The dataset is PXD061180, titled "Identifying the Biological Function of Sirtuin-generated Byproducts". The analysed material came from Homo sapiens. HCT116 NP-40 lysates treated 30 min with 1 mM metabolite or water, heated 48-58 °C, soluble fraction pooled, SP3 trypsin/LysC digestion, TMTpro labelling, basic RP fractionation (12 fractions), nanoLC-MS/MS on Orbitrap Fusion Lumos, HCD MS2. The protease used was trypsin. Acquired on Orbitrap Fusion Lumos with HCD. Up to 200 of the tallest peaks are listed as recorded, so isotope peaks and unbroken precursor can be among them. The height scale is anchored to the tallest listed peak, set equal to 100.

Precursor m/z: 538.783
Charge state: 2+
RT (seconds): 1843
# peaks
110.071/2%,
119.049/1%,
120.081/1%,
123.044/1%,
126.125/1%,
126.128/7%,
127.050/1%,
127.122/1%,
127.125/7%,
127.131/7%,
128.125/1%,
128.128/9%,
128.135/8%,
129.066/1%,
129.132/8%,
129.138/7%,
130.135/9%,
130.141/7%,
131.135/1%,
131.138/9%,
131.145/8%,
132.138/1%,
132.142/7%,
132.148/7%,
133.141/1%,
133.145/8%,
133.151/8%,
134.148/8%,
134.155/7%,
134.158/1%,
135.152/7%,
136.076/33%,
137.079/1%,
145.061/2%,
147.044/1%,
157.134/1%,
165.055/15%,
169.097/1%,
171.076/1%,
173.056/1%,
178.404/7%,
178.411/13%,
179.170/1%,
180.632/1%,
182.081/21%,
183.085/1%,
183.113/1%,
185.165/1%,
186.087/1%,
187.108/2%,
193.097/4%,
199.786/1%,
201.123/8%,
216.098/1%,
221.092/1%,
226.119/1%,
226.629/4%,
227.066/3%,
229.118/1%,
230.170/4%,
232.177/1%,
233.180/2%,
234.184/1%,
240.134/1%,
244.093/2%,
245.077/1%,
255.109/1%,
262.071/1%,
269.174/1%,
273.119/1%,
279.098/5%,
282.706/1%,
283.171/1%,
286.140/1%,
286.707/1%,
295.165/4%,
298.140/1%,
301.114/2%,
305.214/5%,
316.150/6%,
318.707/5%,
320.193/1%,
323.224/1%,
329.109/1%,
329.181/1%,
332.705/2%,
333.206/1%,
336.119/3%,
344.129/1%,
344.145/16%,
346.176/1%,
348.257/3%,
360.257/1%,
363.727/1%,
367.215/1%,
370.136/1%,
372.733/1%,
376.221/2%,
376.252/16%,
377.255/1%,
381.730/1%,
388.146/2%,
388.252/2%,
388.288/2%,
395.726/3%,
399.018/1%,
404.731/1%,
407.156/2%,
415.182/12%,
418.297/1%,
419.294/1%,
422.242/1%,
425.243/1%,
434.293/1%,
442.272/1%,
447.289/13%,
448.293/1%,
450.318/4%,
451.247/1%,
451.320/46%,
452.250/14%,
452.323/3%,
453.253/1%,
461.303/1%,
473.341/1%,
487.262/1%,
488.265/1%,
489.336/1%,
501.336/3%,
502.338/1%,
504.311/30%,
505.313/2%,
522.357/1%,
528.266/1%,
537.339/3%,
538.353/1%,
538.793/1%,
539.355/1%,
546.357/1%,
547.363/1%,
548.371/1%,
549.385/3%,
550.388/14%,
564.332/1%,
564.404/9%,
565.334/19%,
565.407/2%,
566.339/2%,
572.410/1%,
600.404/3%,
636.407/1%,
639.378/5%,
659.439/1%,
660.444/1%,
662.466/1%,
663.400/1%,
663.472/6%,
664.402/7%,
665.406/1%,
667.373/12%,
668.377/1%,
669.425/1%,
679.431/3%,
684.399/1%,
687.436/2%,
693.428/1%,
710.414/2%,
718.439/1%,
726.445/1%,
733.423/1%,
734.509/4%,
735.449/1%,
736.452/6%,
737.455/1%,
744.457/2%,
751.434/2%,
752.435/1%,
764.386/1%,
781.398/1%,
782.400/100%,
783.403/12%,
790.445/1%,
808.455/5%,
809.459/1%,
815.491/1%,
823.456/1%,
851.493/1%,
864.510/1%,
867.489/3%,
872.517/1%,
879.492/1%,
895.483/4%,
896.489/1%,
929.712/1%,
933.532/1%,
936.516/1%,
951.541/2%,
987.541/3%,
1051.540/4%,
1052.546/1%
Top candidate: [TMTpro]-AAGYDLY
ID confidence: 0.98
Alternatives: nothing close
Calculated monoisotopic mass: 1075.5511 Da; Intensity explained: 55%; Bonds covered: 6 of 6; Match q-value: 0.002; Protein: Deoxyuridine 5'-triphosphate nucleotidohydrolase, mitochondrial (DUT, P33316); Protein's organism: Homo sapiens; Measured neutral mass: 1075.551 Da; Peptide ends: one end was not made by the enzyme
Assignments: 782.40 [b5] | 136.08 [immonium Y] | 504.31 [b3] | 182.08 [y1] | 376.25 [b1] | 447.29 [b2] | 783.40 [b5 iso1] | 667.37 [b4] | 131.14 [reporter] | 130.14 [reporter] | 128.13 [reporter] | 128.14 [reporter] | 201.12 [internal DL-CO] | 133.15 [reporter] | 131.15 [reporter] | 129.13 [reporter] | 134.15 [reporter] | 133.15 [reporter] | 127.13 [reporter] | 132.15 [reporter] | 127.13 [reporter] | 134.16 [reporter] | 135.15 [reporter] | 129.14 [reporter] | 130.14 [reporter] | 132.14 [reporter] | 126.13 [reporter] | 305.21 [cleaved tag] | 639.38 [a4] | 279.10 [internal YD] | 295.17 [y2] | 193.10 [internal GY-CO] | 895.48 [b6] | 336.12 [internal GYD] | 348.26 [a1] | 867.49 [a6] | 505.31 [b3 iso1] | 407.16 [internal AGYD] | 129.07 [internal AG] | 229.12 [internal DL] | 419.29 [a2] | 668.38 [b4 iso1] | 221.09 [internal GY] | 137.08 [immonium Y iso1] | 183.09 [y1 iso1] | 377.26 [b1 iso1] | 448.29 [b2 iso1] | 127.12 [reporter] | 134.16 [reporter] | 128.13 [reporter] | 126.13 [reporter] | 896.49 [b6 iso1] | 131.14 [reporter] | 133.14 [reporter] | 764.39 [b5-H2O] | 132.14 [reporter]